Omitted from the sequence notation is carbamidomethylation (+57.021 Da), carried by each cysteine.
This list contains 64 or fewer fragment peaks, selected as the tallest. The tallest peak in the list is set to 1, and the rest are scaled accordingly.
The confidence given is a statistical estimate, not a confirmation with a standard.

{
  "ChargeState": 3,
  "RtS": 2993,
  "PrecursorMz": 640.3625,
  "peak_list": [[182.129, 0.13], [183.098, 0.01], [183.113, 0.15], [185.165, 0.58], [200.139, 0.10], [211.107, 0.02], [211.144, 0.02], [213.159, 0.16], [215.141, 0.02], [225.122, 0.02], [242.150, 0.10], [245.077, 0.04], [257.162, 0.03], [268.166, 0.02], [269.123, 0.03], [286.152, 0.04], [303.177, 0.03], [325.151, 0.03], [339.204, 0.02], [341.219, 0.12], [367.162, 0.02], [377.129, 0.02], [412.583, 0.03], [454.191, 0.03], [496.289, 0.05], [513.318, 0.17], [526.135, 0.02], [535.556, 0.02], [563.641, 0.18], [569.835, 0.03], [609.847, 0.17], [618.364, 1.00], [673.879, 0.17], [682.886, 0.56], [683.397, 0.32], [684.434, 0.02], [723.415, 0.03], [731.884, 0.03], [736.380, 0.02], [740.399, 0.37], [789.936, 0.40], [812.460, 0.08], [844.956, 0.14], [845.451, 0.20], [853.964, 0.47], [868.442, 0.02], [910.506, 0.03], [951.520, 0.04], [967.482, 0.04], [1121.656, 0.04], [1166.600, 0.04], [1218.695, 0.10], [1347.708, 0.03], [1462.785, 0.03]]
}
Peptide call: VIQVDEPGLREGLPLQR
Confidence: confident, 99%
Modified residues: none
Monoisotopic mass: 1918.0636 Da
Matched intensity: 79%
Backbone bonds with an ion: 11 of 16
From protein: 5-methyltetrahydropteroyltriglutamate--homocysteine S-methyltransferase (LMXM_30_0010, E9B1E9)
Location: 609-625
Residues the ladder does not order: G8-L9, E11-L13, P14-L15, Q16-R17
Interpreted peaks:
303.177 → y2+
513.318 → y4+
257.162 → y4++
812.460 → y7+
569.835 → y10++
618.364 → y11++
682.886 → y12++
740.399 → y13++
789.936 → y14++
853.964 → y15++
910.506 → y16++
213.159 → b2+
341.219 → b3+
951.520 → b9+
286.152 → y2-NH3+
496.289 → y4-NH3+
1121.656 → y10-NH3+
1218.695 → y11-NH3+
609.847 → y11-NH3++
673.879 → y12-H2O++
1462.785 → y13-NH3+
731.884 → y13-NH3++
844.956 → y15-H2O++
845.451 → y15-NH3++
185.165 → a2+
211.144 → int. LP
242.150 → int. IQ
245.077 → int. DE
268.166 → int. PGL
339.204 → int. PLQ

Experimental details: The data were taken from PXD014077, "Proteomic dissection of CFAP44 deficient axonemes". Sample source (organism): Leishmania mexicana MHOM/GT/2001/U1103. Protease used: trypsin. The instrument was Q Exactive, and the fragmentation method was HCD.